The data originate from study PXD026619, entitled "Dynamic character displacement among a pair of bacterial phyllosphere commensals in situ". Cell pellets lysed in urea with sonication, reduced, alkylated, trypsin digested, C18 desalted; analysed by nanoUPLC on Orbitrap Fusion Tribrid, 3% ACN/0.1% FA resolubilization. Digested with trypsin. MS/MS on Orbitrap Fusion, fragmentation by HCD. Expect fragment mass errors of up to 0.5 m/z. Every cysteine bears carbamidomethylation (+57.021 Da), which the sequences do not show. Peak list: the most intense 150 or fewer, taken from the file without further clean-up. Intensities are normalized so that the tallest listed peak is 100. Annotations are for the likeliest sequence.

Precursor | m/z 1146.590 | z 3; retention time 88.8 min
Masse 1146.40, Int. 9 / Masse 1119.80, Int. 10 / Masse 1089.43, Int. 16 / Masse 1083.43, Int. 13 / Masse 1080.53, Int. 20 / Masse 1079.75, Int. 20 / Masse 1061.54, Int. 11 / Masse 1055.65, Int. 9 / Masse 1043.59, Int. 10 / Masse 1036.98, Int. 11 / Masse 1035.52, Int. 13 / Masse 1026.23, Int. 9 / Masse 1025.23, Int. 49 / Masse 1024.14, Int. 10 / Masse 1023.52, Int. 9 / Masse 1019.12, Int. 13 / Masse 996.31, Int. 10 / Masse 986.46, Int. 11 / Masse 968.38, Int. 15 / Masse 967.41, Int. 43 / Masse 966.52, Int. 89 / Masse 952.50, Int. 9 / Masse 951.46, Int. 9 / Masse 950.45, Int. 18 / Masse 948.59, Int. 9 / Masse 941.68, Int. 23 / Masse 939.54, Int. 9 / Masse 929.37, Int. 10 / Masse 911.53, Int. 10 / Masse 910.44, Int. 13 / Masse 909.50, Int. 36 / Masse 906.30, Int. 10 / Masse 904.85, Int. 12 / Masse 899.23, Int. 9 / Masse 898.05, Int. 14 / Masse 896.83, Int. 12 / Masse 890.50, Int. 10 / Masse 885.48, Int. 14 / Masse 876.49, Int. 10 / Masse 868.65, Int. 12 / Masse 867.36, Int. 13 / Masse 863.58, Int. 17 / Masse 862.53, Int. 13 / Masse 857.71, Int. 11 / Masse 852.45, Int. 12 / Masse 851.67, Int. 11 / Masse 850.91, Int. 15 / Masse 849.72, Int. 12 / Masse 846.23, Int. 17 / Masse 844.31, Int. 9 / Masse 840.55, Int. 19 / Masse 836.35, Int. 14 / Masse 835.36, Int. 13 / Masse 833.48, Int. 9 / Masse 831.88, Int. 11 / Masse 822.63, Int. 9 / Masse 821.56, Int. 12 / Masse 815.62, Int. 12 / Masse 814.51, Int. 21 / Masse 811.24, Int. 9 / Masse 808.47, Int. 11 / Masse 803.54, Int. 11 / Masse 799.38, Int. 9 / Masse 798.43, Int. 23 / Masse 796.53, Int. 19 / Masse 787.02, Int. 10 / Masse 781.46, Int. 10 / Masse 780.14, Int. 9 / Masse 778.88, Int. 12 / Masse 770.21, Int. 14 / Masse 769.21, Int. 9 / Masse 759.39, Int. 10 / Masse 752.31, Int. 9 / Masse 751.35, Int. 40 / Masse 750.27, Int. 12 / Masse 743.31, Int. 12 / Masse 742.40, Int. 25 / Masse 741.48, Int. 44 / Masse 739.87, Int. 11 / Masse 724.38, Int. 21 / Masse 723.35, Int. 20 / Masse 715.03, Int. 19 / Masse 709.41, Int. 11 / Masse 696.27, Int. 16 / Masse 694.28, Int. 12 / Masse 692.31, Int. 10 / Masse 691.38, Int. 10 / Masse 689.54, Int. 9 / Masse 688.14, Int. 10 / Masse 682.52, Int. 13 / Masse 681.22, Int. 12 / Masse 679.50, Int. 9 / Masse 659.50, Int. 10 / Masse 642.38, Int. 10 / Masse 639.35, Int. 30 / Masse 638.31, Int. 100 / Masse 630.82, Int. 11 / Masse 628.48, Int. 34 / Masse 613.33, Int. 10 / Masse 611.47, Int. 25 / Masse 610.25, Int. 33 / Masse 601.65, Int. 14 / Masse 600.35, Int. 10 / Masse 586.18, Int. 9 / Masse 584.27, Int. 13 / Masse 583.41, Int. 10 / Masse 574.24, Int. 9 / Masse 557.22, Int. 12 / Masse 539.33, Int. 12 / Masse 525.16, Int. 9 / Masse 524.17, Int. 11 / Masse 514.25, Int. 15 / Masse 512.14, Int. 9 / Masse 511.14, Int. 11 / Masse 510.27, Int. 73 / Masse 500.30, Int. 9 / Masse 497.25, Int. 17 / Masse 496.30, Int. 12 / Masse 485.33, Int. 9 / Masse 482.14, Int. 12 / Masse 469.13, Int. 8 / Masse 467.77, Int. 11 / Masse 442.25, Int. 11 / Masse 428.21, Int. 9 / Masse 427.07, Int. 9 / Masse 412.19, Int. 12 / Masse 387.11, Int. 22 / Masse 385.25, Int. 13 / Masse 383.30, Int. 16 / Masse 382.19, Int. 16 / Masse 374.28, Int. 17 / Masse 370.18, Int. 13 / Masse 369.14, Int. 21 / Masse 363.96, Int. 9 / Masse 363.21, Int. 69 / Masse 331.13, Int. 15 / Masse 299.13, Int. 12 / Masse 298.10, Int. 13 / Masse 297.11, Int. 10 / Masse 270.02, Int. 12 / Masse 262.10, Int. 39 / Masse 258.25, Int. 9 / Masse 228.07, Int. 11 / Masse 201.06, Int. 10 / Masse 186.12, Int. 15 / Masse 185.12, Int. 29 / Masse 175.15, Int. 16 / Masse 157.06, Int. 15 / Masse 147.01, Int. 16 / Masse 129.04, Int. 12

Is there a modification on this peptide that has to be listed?
None to report.

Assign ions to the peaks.
y(5)	638.31
y(9)	966.52
y(4)	510.27
y(3)	363.21
b(7)	741.48
y(9) 13C	967.41
y(6)	751.35
y(2)	262.10
y(8)	909.50
b(6)	628.48
b(6)-H2O	610.25
y(5) 13C	639.35
b(2)	185.12
b(7) 13C	742.40
y(19)^2	941.68
b(8)	798.43
b(18)^2	814.51
b(7)-NH3	724.38
y(1)	175.15
b(5)	514.25
b(9)	885.48
b(4)	385.25
y(8) 13C	910.44
b(5)-H2O	496.30
y(7)	852.45
b(10)	986.46
y(4) 13C	511.14
y(10)-H2O	1061.54
b(8)-NH3	781.46
b(8) 13C	799.38
y(6) 13C	752.31

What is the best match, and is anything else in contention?
AIISENIGSTSVAQGAGALGTASTSNLGGTIQFTSR, probability 0.99

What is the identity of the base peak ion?
The peak at m/z 638.31 comes from y(5), that is, the last 5 residues (QFTSR), charge 1+.